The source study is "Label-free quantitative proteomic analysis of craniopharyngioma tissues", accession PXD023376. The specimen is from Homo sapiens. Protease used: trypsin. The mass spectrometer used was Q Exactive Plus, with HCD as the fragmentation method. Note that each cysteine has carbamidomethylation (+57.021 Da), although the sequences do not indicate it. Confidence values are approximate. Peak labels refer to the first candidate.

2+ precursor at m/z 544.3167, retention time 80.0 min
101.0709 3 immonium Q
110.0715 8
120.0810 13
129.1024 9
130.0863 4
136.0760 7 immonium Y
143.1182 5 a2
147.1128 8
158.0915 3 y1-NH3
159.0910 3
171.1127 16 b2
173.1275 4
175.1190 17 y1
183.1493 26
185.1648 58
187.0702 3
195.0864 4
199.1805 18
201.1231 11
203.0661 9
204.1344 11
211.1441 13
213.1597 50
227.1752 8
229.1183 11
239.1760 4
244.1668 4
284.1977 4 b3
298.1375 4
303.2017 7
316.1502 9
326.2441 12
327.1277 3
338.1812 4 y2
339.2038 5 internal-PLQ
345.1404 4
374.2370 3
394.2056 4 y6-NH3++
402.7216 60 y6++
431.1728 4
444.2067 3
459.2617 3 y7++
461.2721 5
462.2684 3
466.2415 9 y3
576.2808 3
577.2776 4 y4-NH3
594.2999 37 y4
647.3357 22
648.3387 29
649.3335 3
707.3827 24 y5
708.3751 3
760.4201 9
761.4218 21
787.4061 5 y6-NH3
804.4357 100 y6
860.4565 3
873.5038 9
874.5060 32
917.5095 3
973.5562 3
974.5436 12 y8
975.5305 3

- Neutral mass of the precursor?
  From (m/z − 1.00728) × 2 we get 1086.619 Da.

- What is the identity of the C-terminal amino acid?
  Arginine, written R.

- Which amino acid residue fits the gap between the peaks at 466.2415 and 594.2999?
  The step is 128.0584; glutamine (Q) has residue mass 128.0586 and matches it.

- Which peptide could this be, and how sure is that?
  LGLPLQQYR, probability 99%
Probable second peptide in the scan: LVLLGESAVGK (2+, m/z 543.33): y1 147.1128, y2 204.1344, b2 213.1597, y3 303.2017, b3 326.2441, y4 374.2370, y5 461.2721, y7 647.3357, y8 760.4201, y9 873.5038